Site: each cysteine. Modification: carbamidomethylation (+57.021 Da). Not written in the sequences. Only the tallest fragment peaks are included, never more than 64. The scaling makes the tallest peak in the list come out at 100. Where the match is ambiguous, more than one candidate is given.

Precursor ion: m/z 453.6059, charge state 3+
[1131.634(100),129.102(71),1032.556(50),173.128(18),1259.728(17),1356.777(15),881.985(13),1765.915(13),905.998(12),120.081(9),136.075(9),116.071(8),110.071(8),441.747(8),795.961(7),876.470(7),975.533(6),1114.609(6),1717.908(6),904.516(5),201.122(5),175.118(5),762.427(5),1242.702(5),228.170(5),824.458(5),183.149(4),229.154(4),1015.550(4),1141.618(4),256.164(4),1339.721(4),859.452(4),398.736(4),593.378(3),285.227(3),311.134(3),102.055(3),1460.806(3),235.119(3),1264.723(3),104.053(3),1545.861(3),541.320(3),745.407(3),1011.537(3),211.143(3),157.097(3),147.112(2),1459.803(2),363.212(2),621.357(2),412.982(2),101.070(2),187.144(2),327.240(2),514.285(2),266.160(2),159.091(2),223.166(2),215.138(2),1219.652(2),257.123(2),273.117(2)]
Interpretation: VKVGVNGFGRIGR 0.99
Modifications: none
Theoretical neutral mass: 1357.7943 Da
Bond coverage: 7 of 12
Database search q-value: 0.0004
Precursor neutral mass: 1357.796 Da
Annotation: 175.118 (y1 +R), 762.427 (y7), 876.470 (y8 +N), 975.533 (y9 +V), 1032.556 (y10 +G), 1131.634 (y11 +V), 1259.728 (y12 +K), 228.170 (b2 +VK), 327.240 (b3 +V), 541.320 (y5-17), 745.407 (y7-17), 859.452 (y8-17), 1015.550 (y10-17), 1114.609 (y11-17), 1242.702 (y12-17), 211.143 (b2-17), 129.102 (VG-28 internal), 157.097 (VG internal), 256.164 (VGV internal), 120.081 (F immonium)

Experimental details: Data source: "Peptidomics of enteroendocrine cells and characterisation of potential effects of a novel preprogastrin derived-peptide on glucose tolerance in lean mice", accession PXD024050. Biological source: Mus musculus. Sample preparation did not include digestion with a protease. The instrument in this experiment was Q Exactive.